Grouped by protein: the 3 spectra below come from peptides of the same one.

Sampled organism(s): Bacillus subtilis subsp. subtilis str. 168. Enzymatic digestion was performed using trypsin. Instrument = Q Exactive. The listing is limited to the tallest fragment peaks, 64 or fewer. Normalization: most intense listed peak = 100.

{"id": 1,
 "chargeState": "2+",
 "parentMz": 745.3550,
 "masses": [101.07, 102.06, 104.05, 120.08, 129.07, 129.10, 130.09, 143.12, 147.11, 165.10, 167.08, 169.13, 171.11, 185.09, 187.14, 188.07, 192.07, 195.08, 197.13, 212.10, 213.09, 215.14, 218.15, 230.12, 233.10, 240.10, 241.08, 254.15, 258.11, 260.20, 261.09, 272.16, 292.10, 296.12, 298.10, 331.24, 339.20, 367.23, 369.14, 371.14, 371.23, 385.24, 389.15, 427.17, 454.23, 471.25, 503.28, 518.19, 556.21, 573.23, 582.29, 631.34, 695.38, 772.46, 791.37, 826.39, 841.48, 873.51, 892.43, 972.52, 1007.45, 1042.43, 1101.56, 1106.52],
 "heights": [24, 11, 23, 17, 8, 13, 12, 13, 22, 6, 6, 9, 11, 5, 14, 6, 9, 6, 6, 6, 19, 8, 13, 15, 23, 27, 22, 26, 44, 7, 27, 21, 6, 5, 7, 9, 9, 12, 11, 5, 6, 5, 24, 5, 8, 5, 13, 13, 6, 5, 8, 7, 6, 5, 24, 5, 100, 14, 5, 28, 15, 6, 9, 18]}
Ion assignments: y1 +K = 147.11, y2 +I = 260.20, y4 +DQ = 503.28, y5 +Q = 631.34, y7 +PL = 841.48, y8 +M = 972.52, y9 +E = 1101.56, b2 +ME = 261.09, b3 +Q = 389.15, b4 +E = 518.19, y1-H2O = 129.10, y1-NH3 = 130.09, y3-NH3 = 371.23, b3-H2O = 371.14, a2 = 233.10, internal PLQ = 339.20, internal PLQD = 454.23, internal PLQDQ = 582.29, internal PLQDQI = 695.38, immonium Q = 101.07, immonium E = 102.06, immonium M = 104.05
Peptide call: MEQEMPLQDQIK
Match probability: 0.99
Competing matches: none found

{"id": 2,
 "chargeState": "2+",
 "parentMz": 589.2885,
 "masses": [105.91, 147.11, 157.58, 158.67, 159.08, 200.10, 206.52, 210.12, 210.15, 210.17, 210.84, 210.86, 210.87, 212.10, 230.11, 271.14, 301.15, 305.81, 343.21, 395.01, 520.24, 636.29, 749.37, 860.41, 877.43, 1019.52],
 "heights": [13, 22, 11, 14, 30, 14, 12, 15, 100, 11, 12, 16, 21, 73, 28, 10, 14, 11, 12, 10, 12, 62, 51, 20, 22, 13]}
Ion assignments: y1 +K = 147.11, y6 = 636.29, y7 +L = 749.37, y8 +Q = 877.43, b2 +AS = 159.08, b3 +A = 230.11, b4 +A = 301.15, y8-NH3 = 860.41, b3-H2O = 212.10, internal AQ = 200.10, internal AAQ = 271.14
Peptide call: ASAAQLSSEADK
Match probability: 0.99
Competing matches: none found

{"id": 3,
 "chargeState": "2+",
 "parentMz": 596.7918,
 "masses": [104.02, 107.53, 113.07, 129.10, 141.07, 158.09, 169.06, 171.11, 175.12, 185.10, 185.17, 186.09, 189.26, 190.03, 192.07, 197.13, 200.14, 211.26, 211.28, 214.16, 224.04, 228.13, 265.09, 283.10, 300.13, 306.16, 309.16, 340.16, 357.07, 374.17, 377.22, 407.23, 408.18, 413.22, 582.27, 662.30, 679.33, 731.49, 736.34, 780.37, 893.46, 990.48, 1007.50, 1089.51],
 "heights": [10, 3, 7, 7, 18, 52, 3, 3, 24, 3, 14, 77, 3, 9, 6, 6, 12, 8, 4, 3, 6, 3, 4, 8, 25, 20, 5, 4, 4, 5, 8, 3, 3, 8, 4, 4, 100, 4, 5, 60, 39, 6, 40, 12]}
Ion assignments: y1 +R = 175.12, y2 +M = 306.16, y4 +FE = 582.27, y5 +P = 679.33, y5(2+) = 340.16, y6 +T = 780.37, y7 +L = 893.46, y8 +N = 1007.50, b2 +NA = 186.09, b3 +N = 300.13, b4 +L = 413.22, y5-NH3 = 662.30, y8-NH3 = 990.48, b2-NH3 = 169.06, b3-NH3 = 283.10, a2 = 158.09, internal NL-CO = 200.14, internal NL = 228.13, internal PFE = 374.17
Peptide call: NANLTPFEMR
Match probability: 0.99
Competing matches: none found

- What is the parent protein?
  Dynamin-like protein A (dynA, P54159).

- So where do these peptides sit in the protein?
  NANLTPFEMR (336-345), MEQEMPLQDQIK (568-579), ASAAQLSSEADK (907-918).

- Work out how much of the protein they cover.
  Covered: 34 of 1193 residues = 3%.